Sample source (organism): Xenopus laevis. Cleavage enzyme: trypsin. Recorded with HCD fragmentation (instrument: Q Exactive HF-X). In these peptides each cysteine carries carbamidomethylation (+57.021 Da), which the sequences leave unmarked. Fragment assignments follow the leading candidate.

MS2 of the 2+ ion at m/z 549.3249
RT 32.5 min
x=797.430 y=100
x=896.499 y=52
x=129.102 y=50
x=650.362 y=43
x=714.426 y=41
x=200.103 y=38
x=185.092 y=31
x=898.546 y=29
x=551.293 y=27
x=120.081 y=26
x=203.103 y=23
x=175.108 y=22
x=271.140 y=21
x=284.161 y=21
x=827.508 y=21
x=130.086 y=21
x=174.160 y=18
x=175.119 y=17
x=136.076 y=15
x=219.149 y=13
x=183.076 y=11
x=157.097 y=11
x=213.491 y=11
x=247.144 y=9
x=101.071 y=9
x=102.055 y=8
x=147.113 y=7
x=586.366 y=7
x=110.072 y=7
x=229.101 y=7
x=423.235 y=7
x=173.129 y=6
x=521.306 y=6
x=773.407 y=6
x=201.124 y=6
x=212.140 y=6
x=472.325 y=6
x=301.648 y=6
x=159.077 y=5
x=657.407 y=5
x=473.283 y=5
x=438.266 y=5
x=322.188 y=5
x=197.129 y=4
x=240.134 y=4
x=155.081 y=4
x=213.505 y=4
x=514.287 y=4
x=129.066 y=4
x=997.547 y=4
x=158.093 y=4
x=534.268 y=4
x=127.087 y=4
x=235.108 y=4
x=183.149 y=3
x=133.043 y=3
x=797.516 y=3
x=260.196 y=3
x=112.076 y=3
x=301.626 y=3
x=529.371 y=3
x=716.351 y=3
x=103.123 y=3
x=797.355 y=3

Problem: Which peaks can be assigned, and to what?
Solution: 175.119 [y1 +R] | 473.283 [y4 +ANI] | 586.366 [y5 +L] | 657.407 [y6 +A] | 714.426 [y7 +G] | 827.508 [y8 +L] | 898.546 [y9 +A] | 200.103 [b2 +AQ] | 271.140 [b3 +A] | 158.093 [y1-NH3] | 183.076 [b2-NH3] | 423.235 [b5-H2O] | 101.071 [Imm-Q]

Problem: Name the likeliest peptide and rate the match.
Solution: AQALGALANIR
Probability: 99%

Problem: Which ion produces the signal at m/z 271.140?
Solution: Peak m/z 271.140 -> b3: the first 3 residues (AQA), charge 1+.

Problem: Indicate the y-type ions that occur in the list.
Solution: y1, y4, y5, y6, y7, y8 and y9.

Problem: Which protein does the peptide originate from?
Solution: Collagen alpha-1(XII) chain (col12a1.L, A0A8J1KP05), residues 2392 to 2402; the same sequence is also encoded elsewhere (other genes: 2).